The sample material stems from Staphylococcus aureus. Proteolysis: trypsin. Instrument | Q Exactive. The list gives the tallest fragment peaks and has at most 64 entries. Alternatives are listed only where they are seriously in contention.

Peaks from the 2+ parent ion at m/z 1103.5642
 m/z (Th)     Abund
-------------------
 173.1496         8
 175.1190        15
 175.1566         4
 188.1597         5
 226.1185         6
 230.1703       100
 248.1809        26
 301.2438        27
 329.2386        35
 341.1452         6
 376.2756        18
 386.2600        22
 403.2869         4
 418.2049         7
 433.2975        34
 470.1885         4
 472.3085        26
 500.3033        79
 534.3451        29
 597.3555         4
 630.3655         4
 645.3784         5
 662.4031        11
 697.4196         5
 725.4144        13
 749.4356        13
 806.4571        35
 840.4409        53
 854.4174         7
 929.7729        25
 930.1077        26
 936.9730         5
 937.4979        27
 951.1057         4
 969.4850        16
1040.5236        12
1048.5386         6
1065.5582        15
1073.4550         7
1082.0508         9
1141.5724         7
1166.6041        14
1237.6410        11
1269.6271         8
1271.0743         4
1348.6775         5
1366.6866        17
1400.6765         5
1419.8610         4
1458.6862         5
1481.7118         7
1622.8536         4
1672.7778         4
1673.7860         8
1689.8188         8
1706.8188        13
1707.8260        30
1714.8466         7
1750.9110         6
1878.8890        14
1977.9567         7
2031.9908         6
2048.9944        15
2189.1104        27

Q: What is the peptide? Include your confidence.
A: [TMT6plex]-VGNPQDEATQMGSQTGK[TMT6plex] - 99%

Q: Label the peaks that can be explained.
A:
226.1185  internal-PQ
230.1703  tag ion
301.2438  a1
329.2386  b1
341.1452  internal-PQD
376.2756  y1
386.2600  b2
433.2975  y2
470.1885  internal-PQDE
472.3085  a3
500.3033  b3
534.3451  y3
597.3555  b4
645.3784  y4-NH3
662.4031  y4
697.4196  a5
725.4144  b5
749.4356  y5
806.4571  y6
840.4409  b6
937.4979  y7
969.4850  b7
1040.5236  b8
1048.5386  y8-NH3
1065.5582  y8
1141.5724  b9
1166.6041  y9
1237.6410  y10
1269.6271  b10
1348.6775  y11-H2O
1366.6866  y11
1400.6765  b11
1481.7118  y12
1672.7778  b14
1706.8188  y14

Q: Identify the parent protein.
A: Putative aldehyde dehydrogenase AldA (ACR79_06575, A0A0D6GJB8), residues 319 to 335; the same sequence is also encoded elsewhere (other genes: 1).